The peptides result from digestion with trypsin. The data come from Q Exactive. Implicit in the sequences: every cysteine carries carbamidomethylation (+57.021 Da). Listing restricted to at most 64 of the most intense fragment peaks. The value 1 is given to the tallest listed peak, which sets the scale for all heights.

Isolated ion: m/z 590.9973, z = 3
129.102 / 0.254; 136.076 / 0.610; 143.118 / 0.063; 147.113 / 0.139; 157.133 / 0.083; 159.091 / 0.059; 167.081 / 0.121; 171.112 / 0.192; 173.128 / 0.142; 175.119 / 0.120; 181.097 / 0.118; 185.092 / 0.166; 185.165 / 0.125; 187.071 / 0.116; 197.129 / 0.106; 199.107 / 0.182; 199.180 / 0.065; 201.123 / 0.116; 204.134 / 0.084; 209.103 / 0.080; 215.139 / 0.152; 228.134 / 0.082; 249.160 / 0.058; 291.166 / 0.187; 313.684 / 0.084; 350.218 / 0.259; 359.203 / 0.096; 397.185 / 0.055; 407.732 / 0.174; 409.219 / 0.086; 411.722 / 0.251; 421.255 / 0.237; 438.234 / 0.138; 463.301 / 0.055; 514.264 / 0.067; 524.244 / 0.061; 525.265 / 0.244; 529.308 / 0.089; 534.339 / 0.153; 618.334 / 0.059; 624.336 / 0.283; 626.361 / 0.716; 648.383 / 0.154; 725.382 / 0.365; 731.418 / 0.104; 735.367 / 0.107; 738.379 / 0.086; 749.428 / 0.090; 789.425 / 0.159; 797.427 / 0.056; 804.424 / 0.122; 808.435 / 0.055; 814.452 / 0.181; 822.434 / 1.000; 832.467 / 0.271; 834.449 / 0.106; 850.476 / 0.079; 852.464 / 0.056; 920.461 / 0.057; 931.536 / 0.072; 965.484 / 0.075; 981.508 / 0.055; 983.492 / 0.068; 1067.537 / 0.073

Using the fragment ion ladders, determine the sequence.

The precursor has m/z 590.9973 and charge 3+, which gives a neutral mass of 1769.970 Da.

y series, reading in from the C-terminus, initial value water plus a proton (19.018):
y1 147.113: +128.095 = K
y2 204.134: +57.021 = G
y3 291.166: +87.032 = S
y4 438.234: +147.068 = F
y5 525.265: +87.031 = S
y6 624.336: +99.071 = V
y7 725.382: +101.046 = T
y8 822.434: +97.052 = P
From the final y ion to the whole peptide (MH+): 948.54 = residues left unassigned

In the b series, reading runs from the N-terminus and begins at a proton (1.007):
b? 350.218: +349.211 = residues left unassigned
b? 421.255: +71.037 = A
b? 534.339: +113.084 = L/I
b? 648.383: +114.044 = N
b? 749.428: +101.045 = T
b? 850.476: +101.048 = T

b 850.476 plus y 822.434 differs from the neutral mass plus two protons by 99.07 = V

Putting the steps together: <349.211>ALNTTVPTVSFSGK. This is not a full sequence. Read L as L or I.

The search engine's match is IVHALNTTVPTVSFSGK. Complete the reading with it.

The gap of 349.211 is IVH, calculated 349.211.
The whole peptide comes to 1769.968 Da, against 1769.970 measured.

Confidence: firm, 99%
Fragment annotation:
y1-H2O: 129.102
y1: 147.113
internal PT-CO: 171.112
internal TV-CO: 173.128
internal PT-H2O: 181.097
a2: 185.165
internal VP: 197.129
internal PT: 199.107
internal TV: 201.123
y2: 204.134
internal HA: 209.103
internal LN: 228.134
y3: 291.166
b3: 350.218
y8^2: 411.722
b4: 421.255
y4: 438.234
y5: 525.265
b5: 534.339
y6: 624.336
b6: 648.383
y7: 725.382
b7-H2O: 731.418
b7: 749.428
y8-H2O: 804.424
y8: 822.434
b8-H2O: 832.467
b8: 850.476
b9-H2O: 931.536
Apparently also in the isolation window: HIVLSGGSTMYPGLPSR, charge 3, m/z 591.31; its peaks: y1 175.119, y3 359.203, b4 463.301, y5 529.308, y6 626.361, y7 789.425, y8 920.461, b10 983.492